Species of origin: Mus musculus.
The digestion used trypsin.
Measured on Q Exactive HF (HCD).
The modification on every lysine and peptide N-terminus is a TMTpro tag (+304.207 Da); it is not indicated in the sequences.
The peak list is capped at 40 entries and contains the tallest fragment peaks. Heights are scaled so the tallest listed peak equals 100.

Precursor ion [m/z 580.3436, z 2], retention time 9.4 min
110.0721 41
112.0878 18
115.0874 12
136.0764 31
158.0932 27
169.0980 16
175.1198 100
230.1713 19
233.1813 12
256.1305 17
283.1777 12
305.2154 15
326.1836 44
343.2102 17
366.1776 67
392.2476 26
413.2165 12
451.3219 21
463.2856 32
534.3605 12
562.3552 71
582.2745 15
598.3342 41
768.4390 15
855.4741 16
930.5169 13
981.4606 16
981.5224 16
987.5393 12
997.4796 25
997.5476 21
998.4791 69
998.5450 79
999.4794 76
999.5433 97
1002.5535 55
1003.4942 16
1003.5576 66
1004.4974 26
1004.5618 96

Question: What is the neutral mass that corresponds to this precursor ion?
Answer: It comes to 1158.673 Da, via (m/z − 1.00728) × 2.

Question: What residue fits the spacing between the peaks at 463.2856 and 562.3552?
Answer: That is a gap of 99.0696, so it matches valine (V) (residue mass 99.0684).

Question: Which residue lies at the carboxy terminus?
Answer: Arginine (R)

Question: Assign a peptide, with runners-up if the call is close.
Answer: SAVPASPAR (confidence 99%)

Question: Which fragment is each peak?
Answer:
- Imm-R-17, 112.0878
- y1-17, 158.0932
- y1, 175.1198
- int(PAS), 256.1305
- tag ion, 305.2154
- y3-17, 326.1836
- y3, 343.2102
- b1, 392.2476
- y4-17, 413.2165
- b2, 463.2856
- a3, 534.3605
- b3, 562.3552
- y6, 598.3342
- y8, 768.4390